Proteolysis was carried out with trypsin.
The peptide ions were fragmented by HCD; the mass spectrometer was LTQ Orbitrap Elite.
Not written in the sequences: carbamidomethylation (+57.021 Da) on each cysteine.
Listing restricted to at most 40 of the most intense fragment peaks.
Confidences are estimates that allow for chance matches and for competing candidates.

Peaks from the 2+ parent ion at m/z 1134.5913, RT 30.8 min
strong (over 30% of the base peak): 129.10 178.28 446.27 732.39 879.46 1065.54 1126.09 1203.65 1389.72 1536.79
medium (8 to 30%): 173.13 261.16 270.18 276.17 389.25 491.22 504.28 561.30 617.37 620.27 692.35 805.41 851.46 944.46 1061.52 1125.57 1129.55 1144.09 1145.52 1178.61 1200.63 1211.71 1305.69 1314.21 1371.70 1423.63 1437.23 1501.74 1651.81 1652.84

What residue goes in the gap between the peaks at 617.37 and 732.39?
Measured gap 115.02 versus residue mass 115.03: a match to aspartate (D).

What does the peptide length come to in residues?
A total of 19 residues.

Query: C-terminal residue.
Lysine, written K.

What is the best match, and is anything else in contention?
FKLDLDFPNLPYLMDGKNK (very high)

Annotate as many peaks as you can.
y1-H2O 129.10
y2 261.16
b2 276.17
b3 389.25
y4 446.27
internal-DLDF 491.22
b4 504.28
y5 561.30
b5 617.37
internal-PYLMD 620.27
y6 692.35
b6 732.39
a7 851.46
b7 879.46
y9 1065.54
precursor-H2O²⁺ 1125.57
precursor-NH3²⁺ 1126.09
y10 1178.61
b10 1203.65
y12-H2O 1371.70
y12 1389.72
y13 1536.79
y14 1651.81

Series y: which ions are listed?
y2, y4, y5, y6, y9, y10, y12, y13 and y14.

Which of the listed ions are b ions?
b2, b3, b4, b5, b6, b7 and b10.

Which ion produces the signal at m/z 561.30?
m/z 561.30 = y5; the last 5 residues (DGKNK), charge 1+.

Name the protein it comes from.
Glutathione S-transferase Mu 5 (Gstm5, P48774), residues 54 to 72.